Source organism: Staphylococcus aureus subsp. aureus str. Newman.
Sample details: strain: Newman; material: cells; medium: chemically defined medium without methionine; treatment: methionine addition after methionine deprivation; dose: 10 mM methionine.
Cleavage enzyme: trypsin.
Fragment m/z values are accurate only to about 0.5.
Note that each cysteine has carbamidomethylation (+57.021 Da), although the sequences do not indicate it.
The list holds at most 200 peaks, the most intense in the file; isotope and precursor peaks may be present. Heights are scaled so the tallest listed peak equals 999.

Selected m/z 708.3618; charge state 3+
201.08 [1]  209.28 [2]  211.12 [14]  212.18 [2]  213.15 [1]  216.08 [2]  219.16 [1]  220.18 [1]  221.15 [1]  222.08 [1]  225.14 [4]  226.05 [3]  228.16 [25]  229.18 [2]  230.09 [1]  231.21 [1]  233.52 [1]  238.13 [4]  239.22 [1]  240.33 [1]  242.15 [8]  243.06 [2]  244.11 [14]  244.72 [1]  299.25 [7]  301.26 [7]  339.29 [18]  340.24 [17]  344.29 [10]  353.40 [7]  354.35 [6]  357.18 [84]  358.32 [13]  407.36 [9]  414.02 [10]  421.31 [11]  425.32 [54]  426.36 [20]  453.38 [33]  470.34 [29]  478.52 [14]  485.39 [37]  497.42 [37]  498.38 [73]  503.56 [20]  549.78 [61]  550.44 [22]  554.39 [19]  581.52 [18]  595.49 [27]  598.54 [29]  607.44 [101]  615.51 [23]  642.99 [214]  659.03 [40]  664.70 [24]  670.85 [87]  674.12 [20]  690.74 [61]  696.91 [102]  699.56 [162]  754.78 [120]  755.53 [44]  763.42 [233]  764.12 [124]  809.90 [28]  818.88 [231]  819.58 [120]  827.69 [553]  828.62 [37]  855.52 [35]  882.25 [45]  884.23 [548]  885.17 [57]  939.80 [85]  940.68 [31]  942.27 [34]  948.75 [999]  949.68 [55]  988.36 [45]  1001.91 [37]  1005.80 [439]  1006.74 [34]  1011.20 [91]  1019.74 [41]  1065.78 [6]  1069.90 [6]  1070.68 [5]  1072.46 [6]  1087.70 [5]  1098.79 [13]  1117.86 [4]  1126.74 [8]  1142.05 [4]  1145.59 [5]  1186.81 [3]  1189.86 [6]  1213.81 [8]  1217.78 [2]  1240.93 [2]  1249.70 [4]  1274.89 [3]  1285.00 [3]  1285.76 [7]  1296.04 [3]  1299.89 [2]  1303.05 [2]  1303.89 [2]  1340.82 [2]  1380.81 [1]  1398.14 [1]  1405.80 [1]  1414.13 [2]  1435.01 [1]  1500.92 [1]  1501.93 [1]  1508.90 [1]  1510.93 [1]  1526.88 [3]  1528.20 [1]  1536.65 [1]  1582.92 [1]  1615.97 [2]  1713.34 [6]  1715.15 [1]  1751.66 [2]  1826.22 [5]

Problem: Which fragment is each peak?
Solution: 228.16: b2 | 357.18: b3 | 358.32: b3 M+1 | 453.38: b4-NH3 | 470.34: b4 | 485.39: y7++ | 549.78: y8++ | 607.44: y9++ | 642.99: y10++ | 670.85: y16+++ | 699.56: y11++ or b12++ | 763.42: y12++ | 764.12: b13++ | 818.88: y13-NH3++ or y13-H2O++ | 827.69: y13++ | 855.52: y6 | 884.23: y14++ | 939.80: y15-H2O++ or y15-NH3++ | 948.75: y15++ | 1005.80: y16++

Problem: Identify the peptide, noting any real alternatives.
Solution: INELQQLADENEEK[+8.0142]YLR[+10.0083]
Chance of being right: 99%
Other contenders: none

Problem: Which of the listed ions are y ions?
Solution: y6, y7, y8, y9, y10, y12, y13, y14, y15 and y16.